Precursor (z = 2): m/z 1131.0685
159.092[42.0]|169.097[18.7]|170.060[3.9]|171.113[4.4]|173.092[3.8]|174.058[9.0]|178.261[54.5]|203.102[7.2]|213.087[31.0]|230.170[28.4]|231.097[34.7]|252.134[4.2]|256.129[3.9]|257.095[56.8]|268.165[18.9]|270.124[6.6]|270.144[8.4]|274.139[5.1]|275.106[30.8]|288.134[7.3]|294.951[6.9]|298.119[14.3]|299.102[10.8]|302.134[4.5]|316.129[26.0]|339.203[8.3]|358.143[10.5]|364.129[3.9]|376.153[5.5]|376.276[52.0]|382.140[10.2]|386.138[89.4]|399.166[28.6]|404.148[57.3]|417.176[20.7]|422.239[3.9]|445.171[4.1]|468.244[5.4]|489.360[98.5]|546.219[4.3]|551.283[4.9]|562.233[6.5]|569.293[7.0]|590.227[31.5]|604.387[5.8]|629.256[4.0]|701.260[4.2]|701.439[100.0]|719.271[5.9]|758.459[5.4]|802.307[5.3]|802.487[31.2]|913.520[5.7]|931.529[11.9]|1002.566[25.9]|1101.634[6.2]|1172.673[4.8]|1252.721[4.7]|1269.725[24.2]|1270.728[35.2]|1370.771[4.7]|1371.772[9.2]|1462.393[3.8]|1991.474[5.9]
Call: [Acetyl]-MTEWETATPAVAETPDIK[TMT6plex]
Conf.: confident, 99%
Monoisotopic mass: 2260.1136 Da; Precursor mass error: +3.9 ppm; Intensity explained: 88%; Bonds covered: 16 of 17; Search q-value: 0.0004; Protein: Small ribosomal subunit protein uS7 (Rps5, A0A061HTF9); Protein positions: 1-18; Precursor neutral mass: 2260.122 Da
Peak identities: 159.092 (immonium W), 169.097 (int. PA), 171.113 (int. AV), 173.092 (int. TA), 174.058 (b1), 203.102 (int. TE-CO), 213.087 (int. PD), 230.170 (cleaved tag), 231.097 (int. TE), 252.134 (int. ATP-H2O), 256.129 (int. TAT-H2O), 257.095 (b2-H2O), 268.165 (int. PAV), 270.144 (int. ATP), 274.139 (int. TAT), 275.106 (b2), 288.134 (int. EW-CO), 298.119 (int. EW-H2O), 302.134 (int. ETA), 316.129 (int. EW), 339.203 (int. PAVA), 376.153 (a3), 376.276 (y1), 386.138 (b3-H2O), 399.166 (int. TEW-H2O), 404.148 (b3), 417.176 (int. TEW), 445.171 (int. EWE), 468.244 (int. PAVAE), 489.360 (y2), 546.219 (int. TEWE), 562.233 (a4), 569.293 (int. PAVAET), 590.227 (b4), 604.387 (y3), 701.260 (b5-H2O), 701.439 (y4), 719.271 (b5), 802.307 (b6-H2O), 802.487 (y5), 913.520 (y6-H2O), 931.529 (y6), 1002.566 (y7), 1101.634 (y8), 1172.673 (y9), 1269.725 (y10), 1270.728 (y10 isotope), 1370.771 (y11)

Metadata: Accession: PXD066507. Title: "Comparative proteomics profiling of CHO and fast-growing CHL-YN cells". The biological material was derived from Cricetulus griseus. Conditions of this sample: tmt channels: CHO-K1-IgG cells, CHL-YN-IgG cells, lung tissue (triplicates); fraction: 23. Peptides were produced with trypsin as the protease. Instrument: Orbitrap Fusion Lumos, HCD.